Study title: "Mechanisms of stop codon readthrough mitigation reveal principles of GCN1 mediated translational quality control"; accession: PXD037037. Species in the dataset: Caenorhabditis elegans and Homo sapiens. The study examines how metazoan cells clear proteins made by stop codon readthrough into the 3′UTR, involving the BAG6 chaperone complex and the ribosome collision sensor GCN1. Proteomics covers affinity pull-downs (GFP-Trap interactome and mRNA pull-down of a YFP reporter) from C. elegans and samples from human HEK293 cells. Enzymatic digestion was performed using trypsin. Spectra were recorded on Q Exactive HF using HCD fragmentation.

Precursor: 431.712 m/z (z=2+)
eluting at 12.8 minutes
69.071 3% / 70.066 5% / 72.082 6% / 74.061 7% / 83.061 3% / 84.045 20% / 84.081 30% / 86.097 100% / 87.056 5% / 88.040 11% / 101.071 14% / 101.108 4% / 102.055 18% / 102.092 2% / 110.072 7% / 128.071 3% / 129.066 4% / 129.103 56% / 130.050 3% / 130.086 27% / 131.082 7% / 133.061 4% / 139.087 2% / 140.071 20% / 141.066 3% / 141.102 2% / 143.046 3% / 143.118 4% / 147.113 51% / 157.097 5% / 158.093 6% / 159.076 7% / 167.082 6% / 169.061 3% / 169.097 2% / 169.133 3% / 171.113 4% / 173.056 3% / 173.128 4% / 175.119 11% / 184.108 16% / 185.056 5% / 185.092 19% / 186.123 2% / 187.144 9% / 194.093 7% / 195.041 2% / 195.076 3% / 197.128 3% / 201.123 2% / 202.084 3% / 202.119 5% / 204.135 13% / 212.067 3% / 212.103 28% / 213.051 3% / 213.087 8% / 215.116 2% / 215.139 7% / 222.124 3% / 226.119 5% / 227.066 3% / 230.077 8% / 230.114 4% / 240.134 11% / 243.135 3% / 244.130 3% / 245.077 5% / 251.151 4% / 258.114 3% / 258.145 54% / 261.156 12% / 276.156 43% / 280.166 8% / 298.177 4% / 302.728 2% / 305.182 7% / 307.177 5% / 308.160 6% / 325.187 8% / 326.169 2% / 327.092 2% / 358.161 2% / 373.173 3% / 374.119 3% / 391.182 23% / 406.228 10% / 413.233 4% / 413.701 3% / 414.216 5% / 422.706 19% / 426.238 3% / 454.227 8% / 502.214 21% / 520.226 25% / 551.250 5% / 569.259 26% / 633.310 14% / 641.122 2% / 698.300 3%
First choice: QTIEDEK, probability 98%
Theoretical neutral mass: 861.4080 Da | Bond coverage: 5 of 6 | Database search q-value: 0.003 | Protein match: Heat shock protein hsp-1 (hsp-1, P09446) | Neutral mass: 861.409 Da | Order taken from the database: Q1-T2
Labelled peaks: 147.113 y1, 276.156 y2, 391.182 y3, 520.226 y4, 633.310 y5, 230.114 b2, 129.103 y1-18, 130.086 y1-17, 258.145 y2-18, 373.173 y3-18, 502.214 y4-18, 212.103 b2-18, 213.087 b2-17, 325.187 b3-18, 326.169 b3-17, 454.227 b4-18, 569.259 b5-18, 698.300 b6-18, 101.071 a1, 202.119 a2, 422.706 prec-18^2+, 187.144 internal-TI-28, 197.128 internal-TI-18, 215.139 internal-TI, 227.066 internal-ED-18, 243.135 internal-IE, 245.077 internal-ED, 358.161 internal-IED, 374.119 internal-EDE, 74.061 immonium T, 84.045 immonium E-18, 84.081 immonium K-17, 86.097 immonium L/I, 88.040 immonium D, 101.108 immonium K, 102.055 immonium E